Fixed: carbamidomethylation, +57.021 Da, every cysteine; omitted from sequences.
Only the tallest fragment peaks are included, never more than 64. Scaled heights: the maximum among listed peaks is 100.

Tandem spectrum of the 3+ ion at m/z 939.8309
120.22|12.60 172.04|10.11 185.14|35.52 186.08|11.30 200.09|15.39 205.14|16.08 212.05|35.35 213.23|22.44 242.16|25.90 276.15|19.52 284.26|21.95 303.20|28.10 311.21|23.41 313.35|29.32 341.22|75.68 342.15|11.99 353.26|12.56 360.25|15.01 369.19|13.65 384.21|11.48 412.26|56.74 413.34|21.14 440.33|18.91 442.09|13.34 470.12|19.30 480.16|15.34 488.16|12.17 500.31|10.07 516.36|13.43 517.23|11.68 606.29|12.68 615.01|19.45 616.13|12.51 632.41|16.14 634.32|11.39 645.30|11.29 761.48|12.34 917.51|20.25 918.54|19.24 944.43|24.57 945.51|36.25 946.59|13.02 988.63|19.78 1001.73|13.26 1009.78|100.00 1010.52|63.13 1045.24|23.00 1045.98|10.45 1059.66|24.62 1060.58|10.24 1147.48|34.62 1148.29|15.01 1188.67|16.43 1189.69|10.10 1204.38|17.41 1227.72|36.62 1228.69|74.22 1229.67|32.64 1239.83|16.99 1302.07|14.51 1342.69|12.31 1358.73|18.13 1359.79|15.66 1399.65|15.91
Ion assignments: 303.20 y2 +RK; 632.41 y5 +LTD; 917.51 y8 +GVE; 988.63 y9 +A; 1059.66 y10 +A; 1188.67 y11 +E; 1358.73 y13 +GL; 1009.78 y19^2; 1045.24 y20^2 +A; 1147.48 y22^2 +GF; 341.22 b3 +VLQ; 412.26 b4 +A; 185.14 a2; 384.21 a4; 761.48 y6 or y14^2; 120.22 F immonium; 413.34 b4 isotope; 1060.58 y10 isotope; 1189.69 y11 isotope
Leading candidate: VLQAIGFAPNVEGYGLEAAGVELTDRK
P(correct): 99%
Next best: nothing close
Monoisotopic mass: 2816.4709 Da
Share of listed intensity explained: 38%
Bonds covered: 12 of 26
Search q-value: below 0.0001
Taxon: Mycolicibacterium smegmatis
Precursor neutral mass: 2816.471 Da
Order not shown by the fragments: V1-Q3, G6-F7, P9-Y14, G15-L16, G20-E22, L23-D25, R26-K27

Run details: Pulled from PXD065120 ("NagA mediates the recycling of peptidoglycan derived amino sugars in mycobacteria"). The sample material stems from Mycolicibacterium smegmatis. Sample details: material: whole cells; medium: Middlebrook 7H9; time: mid-exponential phase (OD600 0.8); genotype: wild type. The digestion used trypsin. Recorded on Orbitrap Fusion. Fragments were measured at unit resolution, so match them within 0.5 m/z.